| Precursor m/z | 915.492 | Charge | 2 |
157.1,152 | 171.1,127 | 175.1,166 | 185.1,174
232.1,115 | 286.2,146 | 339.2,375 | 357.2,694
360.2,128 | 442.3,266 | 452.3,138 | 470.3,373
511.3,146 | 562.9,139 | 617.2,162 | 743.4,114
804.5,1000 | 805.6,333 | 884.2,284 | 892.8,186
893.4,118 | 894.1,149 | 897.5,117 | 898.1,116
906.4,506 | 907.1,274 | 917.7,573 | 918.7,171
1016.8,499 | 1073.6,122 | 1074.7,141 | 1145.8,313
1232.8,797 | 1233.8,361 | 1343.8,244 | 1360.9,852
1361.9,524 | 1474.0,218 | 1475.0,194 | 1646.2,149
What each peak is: {"y1+ +R": 175.1, "y2+ +G": 232.1, "y3+ +Q": 360.2, "y7+": 804.5, "y8+ +L": 917.7, "y9+ +V": 1016.8, "y10+ +E": 1145.8, "y11+ +S": 1232.8, "y11++": 617.2, "y12+ +Q": 1360.9, "y13+ +I": 1474.0, "y15+ +TA": 1646.2, "b2+ +SP": 185.1, "b3+ +T": 286.2, "b4+ +A": 357.2, "b5+ +I": 470.3, "y12-NH3+": 1343.8, "b4-H2O+": 339.2, "b5-H2O+": 452.3, "a5+": 442.3, "a2+ or y1-H2O+": 157.1, "p-H2O++": 906.4, "y7+ 13C": 805.6, "y8+ 13C": 918.7, "y11+ 13C": 1233.8, "y12+ 13C": 1361.9, "y13+ 13C": 1475.0}
Assignment: SPTAIQSEVLPYALQGR - 99%
Modifications: none | Elemental formula: C81H132N22O26 | Monoisotopic mass: 1828.9683 Da | Matched intensity: 83% | Bonds covered: 12 of 16 | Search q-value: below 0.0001 | Taxon: Toxoplasma gondii | Stretches of unproven order: S1-P2, P11-L14

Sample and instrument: Organism(s): Toxoplasma gondii. The peptides result from digestion with trypsin. Spectrometer: Orbitrap Eclipse. Expect fragment mass errors of up to 0.5 m/z.